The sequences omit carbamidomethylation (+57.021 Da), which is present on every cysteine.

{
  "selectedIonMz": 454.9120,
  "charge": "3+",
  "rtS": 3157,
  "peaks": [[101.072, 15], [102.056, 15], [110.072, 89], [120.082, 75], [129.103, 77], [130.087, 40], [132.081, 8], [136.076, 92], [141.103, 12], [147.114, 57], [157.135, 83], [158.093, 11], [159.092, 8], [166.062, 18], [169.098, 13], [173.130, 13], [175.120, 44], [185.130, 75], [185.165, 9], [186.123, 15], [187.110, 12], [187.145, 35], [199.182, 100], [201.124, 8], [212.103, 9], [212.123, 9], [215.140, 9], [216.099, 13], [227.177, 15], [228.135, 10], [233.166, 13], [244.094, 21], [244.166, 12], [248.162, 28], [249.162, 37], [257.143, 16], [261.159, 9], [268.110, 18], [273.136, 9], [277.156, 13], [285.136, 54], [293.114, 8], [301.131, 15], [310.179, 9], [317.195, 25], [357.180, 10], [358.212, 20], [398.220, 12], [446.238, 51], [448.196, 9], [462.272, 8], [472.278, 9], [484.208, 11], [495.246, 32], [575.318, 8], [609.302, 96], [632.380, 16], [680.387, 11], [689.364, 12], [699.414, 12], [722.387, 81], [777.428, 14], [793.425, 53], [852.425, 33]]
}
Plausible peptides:
#1 LIFHYNNNVTK - 99%
Modified residues: none; Elemental formula: C63H95N17O17; Theoretical neutral mass: 1361.7092 Da; Error: +3.7 ppm; Bonds covered: 7 of 10; Protein match: Large ribosomal subunit protein mL43 (MRPL51, Q5A3J1); Position in protein: 72-82; Observed mass: 1361.714 Da; Order not shown by the fragments: N7-V9
Annotated peaks: 110.07 immonium H; 120.08 immonium F; 129.10 y1-H2O+; 130.09 y1-NH3+; 136.08 immonium Y; 147.11 y1+; 199.18 a2+; 227.18 b2+; 248.16 y2+; 398.22 int(IFH); 495.25 y8++; 575.32 y5+; 689.36 y6+; 852.43 y7+
Probably co-isolated: LALYEAAR, 2+, precursor 453.76. Ions: 175.12 y1+; 185.13 b2+; 317.20 y3+; 446.24 y4+; 609.30 y5+; 722.39 y6+; 793.43 y7+

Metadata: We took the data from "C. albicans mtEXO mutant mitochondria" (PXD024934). Derived from Candida albicans. The protein sample was treated with trypsin for digestion. MS instrument: LTQ Orbitrap Elite | fragmentation: HCD.